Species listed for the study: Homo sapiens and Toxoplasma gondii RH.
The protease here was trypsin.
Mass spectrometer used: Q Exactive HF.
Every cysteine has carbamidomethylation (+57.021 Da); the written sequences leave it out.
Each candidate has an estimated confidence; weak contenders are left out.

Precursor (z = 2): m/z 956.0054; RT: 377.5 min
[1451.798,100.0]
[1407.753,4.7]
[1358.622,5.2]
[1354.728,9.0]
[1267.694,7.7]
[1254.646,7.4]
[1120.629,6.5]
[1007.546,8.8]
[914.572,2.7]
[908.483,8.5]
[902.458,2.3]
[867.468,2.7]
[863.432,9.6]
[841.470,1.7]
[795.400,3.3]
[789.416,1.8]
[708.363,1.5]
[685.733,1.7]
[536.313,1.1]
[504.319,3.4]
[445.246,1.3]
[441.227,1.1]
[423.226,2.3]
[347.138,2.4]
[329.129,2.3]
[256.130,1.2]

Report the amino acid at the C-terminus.
R = arginine.

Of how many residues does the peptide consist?
It has 17 residues.

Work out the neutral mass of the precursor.
Subtract 1.00728 from the m/z and multiply the result by 2: 1909.996 Da.

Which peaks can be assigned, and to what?
mz,ion
329.13,b3-H2O
347.14,b3
708.36,y6
795.40,y7
908.48,y8
1007.55,y9
1120.63,y10
1267.69,y11
1354.73,y12
1451.80,y13

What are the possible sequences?
VCSLPSFLVLSFLTGDR, firm, 99%

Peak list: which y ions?
y6, y7, y8, y9, y10, y11, y12 and y13.